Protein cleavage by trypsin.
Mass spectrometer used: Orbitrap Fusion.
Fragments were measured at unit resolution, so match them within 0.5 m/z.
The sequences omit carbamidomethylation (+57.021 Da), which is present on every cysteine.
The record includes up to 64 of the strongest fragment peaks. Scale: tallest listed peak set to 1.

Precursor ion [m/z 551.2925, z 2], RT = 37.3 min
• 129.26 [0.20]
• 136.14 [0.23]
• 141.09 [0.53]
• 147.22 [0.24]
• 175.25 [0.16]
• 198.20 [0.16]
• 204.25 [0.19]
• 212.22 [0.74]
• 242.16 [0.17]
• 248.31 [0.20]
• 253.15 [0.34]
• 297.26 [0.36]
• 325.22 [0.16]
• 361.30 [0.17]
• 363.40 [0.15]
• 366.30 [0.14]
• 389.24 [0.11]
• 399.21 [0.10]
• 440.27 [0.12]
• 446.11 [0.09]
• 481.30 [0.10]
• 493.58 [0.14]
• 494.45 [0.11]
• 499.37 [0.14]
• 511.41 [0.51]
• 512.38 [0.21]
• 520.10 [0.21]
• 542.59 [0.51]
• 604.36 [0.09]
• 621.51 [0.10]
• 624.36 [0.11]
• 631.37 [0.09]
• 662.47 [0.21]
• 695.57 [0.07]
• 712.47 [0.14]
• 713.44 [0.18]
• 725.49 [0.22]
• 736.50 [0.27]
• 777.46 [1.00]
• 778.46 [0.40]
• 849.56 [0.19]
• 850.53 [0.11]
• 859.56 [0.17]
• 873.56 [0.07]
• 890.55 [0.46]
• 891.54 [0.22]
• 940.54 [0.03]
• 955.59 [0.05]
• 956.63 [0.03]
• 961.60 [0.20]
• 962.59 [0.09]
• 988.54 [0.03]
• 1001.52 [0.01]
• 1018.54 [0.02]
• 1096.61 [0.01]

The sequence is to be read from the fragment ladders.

Neutral mass 1100.570 Da (precursor m/z 551.2925, 2+).

Start at 19.018 (water plus a proton) and follow the y series from the C-terminus:
y1 147.22: +128.20 = K/Q
y2 248.31: +101.09 = T
y3 361.30: +112.99 = L/I
y(n) 662.47: +301.17 = a gap that may be D + W (this step gives no order)
y(n) 777.46: +114.99 = D
y(n) 890.55: +113.09 = L/I
y(n) 961.60: +71.05 = A
y(n) 1018.54: +56.94 = G
Subtracting the last y ion from MH+: 83.04 = a gap (residues unknown)

The b ladder begins at 1.007 (a proton) and is read from the N-terminus:
b(n) 141.09: +140.08 = a gap (residues unknown)
b(n) 212.22: +71.13 = A
b(n) 325.22: +113.00 = L/I
b(n) 440.27: +115.05 = D
b(n) 955.59: +515.32 = a gap (residues unknown)
MH+ less water exceeds the last b ion by 127.98, corresponding to K/Q

From these steps alone: [gap 83.04]GALD[gap 301.17]LT(K/Q). Leu and Ile weigh the same, so both are written L.

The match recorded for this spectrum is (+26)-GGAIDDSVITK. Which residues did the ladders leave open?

83.04: (+26)-G, 83.037 by calculation
301.17: DSV, 301.127 by calculation
The peptide's calculated mass is 1100.571 Da.

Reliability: probable
Interpreted peaks:
147.22	y1
248.31	y2
361.30	y3
662.47	y6
777.46	y7
389.24	y7²⁺
890.55	y8
446.11	y8²⁺
961.60	y9
481.30	y9²⁺
1018.54	y10
141.09	b2
212.22	b3
325.22	b4
440.27	b5
955.59	b10
129.26	y1-H2O
873.56	y8-NH3
1001.52	y10-NH3
624.36	b7-H2O
297.26	a4
713.44	a8
542.59	prec-H2O²⁺
778.46	y7 iso1
891.54	y8 iso1
956.63	b10 iso1
962.59	y9 iso1